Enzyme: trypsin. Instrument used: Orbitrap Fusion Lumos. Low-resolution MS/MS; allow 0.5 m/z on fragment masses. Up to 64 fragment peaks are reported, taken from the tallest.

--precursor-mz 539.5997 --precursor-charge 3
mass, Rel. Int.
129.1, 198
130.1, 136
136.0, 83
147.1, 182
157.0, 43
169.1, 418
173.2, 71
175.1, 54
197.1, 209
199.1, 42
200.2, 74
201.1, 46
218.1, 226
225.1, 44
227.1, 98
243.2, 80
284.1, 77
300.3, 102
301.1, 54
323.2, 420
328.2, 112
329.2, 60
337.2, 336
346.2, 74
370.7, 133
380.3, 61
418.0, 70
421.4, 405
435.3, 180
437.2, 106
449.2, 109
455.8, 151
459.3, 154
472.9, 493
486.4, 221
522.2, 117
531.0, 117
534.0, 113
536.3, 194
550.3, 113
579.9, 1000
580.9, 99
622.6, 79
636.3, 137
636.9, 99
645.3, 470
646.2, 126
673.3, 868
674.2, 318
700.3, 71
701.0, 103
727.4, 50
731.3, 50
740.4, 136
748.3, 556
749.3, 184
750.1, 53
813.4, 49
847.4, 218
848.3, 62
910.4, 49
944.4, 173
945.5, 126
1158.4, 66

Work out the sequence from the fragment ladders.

The neutral mass of the precursor (m/z 539.5997, 3+) is 1615.777 Da.

For the y series, read from the C-terminus and start from water plus a proton (19.018):
y1 147.1: +128.1 = K/Q
y2 218.1: +71.0 = A
y3 346.2: +128.1 = K/Q
y4 459.3: +113.1 = L/I
y? 645.3: +186.0 = a gap consistent with W, or A + D, or E + G, or S + V
y? 748.3: +103.0 = C
y? 847.4: +99.1 = V
y? 944.4: +97.0 = P
The whole peptide (MH+) lies 672.4 above the last y ion, matching residues not identified by this step

From the N-terminus, the b series, with one proton (1.007) as its origin:
b? 449.2: +448.2 = residues not identified by this step
b? 536.3: +87.1 = S
b? 673.3: +137.0 = H
b? 1158.4: +485.1 = residues not identified by this step

From these steps alone: [448.2]SHPVC[186.0]L(K/Q)A(K/Q). Mass does not tell L from I, so L stands for either.

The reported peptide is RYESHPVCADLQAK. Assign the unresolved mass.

Gap 448.2 -> RYE (448.207)
Gap 186.0 -> AD (186.064)
The whole peptide comes to 1615.778 Da, against 1615.777 measured.

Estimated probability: 0.99
Fragment ions: 147.1 (y1); 218.1 (y2); 346.2 (y3); 459.3 (y4); 645.3 (y6); 323.2 (y6++); 748.3 (y7); 847.4 (y8); 944.4 (y9); 472.9 (y9++); 449.2 (b3); 225.1 (b3++); 536.3 (b4); 673.3 (b5); 337.2 (b5++); 435.3 (b7++); 522.2 (b9++); 1158.4 (b10); 579.9 (b10++); 636.3 (b11++); 700.3 (b12++); 200.2 (y2-H2O); 328.2 (y3-H2O); 129.1 (a1 or y1-H2O); 136.0 (immonium Y); 646.2 (y6 isotope); 674.2 (b5 isotope); 749.3 (y7 isotope); 848.3 (y8 isotope); 945.5 (y9 isotope)